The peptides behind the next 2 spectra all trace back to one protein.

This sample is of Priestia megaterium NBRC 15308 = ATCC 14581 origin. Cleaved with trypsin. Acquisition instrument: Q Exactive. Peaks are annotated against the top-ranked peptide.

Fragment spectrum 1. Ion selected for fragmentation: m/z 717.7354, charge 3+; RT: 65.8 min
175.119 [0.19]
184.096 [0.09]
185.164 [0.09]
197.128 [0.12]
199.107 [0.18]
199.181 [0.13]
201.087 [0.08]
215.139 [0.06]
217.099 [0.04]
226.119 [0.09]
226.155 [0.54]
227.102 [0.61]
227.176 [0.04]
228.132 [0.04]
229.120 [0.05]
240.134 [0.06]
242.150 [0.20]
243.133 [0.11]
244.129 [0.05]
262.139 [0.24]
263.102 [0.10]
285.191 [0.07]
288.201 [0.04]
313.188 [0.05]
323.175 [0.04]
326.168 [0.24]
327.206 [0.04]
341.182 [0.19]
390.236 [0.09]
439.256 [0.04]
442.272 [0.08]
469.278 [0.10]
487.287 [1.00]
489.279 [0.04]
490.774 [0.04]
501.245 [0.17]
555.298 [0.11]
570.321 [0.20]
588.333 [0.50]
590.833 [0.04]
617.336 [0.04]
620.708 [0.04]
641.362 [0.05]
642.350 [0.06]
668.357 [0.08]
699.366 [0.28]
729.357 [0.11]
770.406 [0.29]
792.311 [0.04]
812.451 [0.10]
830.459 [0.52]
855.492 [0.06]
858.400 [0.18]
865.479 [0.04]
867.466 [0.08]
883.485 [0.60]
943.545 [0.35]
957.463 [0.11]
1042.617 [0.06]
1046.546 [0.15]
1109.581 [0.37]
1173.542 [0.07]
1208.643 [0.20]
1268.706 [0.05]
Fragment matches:
262.139 y2
390.236 y3
487.287 y4
588.333 y5
830.459 y7
943.545 y8
1042.617 y9
1268.706 y11
855.492 y15^2+
242.150 b3
313.188 b4
570.321 b6
641.362 b7
770.406 b8
883.485 b9
490.774 b10^2+
1109.581 b11
555.298 b11^2+
1208.643 b12
244.129 y2-H2O
469.278 y4-H2O
699.366 y6-H2O
812.451 y7-H2O
865.479 b9-H2O
285.191 a4
199.107 int(TP)
199.181 int(LL-CO)
201.087 int(AE)
215.139 int(EL-CO)
226.155 int(PK)
227.102 int(PE)
227.176 int(LL)
229.120 int(EV)
243.133 int(EL)
326.168 int(PEV)
341.182 int(PKD)
439.256 int(LPEV)
Interpretation: AGLAEKAELPEVLLETPKDK 99%
Probable co-eluting peptide: FDSEVEIDYYR (2+), giving y1 175.119, b2 263.102, y3 501.245, y5 729.357, y6 858.400, y7 957.463, y9 1173.542

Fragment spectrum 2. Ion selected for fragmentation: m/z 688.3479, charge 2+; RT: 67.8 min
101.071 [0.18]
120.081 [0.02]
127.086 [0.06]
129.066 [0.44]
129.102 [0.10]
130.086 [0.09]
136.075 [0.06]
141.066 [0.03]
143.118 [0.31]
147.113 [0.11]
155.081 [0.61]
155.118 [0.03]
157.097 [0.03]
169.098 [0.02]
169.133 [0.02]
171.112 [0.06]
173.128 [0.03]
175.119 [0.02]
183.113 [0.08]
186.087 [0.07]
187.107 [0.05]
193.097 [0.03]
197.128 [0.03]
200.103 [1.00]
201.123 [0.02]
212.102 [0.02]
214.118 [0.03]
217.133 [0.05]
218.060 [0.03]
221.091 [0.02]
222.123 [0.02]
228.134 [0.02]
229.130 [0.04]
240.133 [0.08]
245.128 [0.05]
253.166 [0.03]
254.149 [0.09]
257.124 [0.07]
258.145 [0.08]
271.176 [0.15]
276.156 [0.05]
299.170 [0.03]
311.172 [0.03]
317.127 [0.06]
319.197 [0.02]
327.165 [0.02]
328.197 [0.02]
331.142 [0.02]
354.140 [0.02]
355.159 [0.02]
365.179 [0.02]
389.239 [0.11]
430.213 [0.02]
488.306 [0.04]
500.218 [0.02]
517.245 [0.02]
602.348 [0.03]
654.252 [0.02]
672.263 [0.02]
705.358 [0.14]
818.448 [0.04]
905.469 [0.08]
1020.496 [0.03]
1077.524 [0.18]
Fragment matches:
147.113 y1
276.156 y2
389.239 y3
488.306 y4
602.348 y5
705.358 y6
818.448 y7
905.469 y8
1020.496 y9
1077.524 y10
129.066 b2
200.103 b3
299.170 b4
129.102 y1-H2O
130.086 y1-NH3
258.145 y2-H2O
101.071 a2
271.176 a4
143.118 int(AV-CO)
157.097 int(VG)
171.112 int(AV)
173.128 int(SL-CO)
183.113 int(SL-H2O)
201.123 int(SL)
214.118 int(NV)
218.060 int(CN)
228.134 int(AVG)
317.127 int(CNV)
331.142 int(LCN)
430.213 int(LCNV)
Interpretation: GAAVGDSLCNVLEK 99%

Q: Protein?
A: Arginine--tRNA ligase (argS, A0A0B6AMU3).

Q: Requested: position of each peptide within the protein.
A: AGLAEKAELPEVLLETPKDK (22-41), GAAVGDSLCNVLEK (145-158).

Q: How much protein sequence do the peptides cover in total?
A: 34 of the 556 residues, or 6%.